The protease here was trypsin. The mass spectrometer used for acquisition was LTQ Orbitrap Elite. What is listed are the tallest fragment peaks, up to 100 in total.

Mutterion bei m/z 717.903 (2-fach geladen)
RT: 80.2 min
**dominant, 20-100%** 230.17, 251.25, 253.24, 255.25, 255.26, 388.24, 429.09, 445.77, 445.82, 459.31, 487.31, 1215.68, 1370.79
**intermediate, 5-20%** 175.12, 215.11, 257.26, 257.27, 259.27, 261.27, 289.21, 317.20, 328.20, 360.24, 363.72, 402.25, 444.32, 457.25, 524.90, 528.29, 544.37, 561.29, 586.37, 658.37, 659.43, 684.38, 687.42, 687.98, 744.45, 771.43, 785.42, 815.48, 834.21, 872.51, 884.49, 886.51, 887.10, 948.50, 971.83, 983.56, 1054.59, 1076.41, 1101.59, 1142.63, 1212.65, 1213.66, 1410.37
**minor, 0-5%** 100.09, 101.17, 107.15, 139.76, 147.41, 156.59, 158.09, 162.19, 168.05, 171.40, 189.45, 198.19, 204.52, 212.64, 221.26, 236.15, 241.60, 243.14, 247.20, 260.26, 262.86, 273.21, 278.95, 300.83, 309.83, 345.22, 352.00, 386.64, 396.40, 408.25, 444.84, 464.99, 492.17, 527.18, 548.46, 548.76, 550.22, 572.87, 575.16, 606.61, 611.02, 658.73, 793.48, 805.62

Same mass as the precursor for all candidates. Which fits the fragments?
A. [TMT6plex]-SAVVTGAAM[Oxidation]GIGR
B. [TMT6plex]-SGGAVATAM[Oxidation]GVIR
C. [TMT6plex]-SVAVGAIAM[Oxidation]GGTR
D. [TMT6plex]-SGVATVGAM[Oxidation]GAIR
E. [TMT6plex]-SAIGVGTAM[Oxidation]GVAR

Answer: A, [TMT6plex]-SAVVTGAAM[Oxidation]GIGR. Matched b and y ion counts: 12 for A, 2 for B, 5 for C, 4 for D and 7 for E.

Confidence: 0.99
Peak assignments: 158.09: y1-NH3, 175.12: y1, 215.11: y2-NH3, 230.17: intact tag, 289.21: a1, 317.20: b1, 328.20: y3-NH3, 345.22: y3, 360.24: a2, 388.24: b2, 402.25: y4, 459.31: a3, 487.31: b3, 586.37: b4, 659.43: a5, 684.38: y8-CH4SO, 687.42: b5, 744.45: b6, 785.42: y9-CH4SO, 815.48: b7, 884.49: y10-CH4SO, 886.51: b8, 948.50: y10, 983.56: y11-CH4SO, 1054.59: y12-CH4SO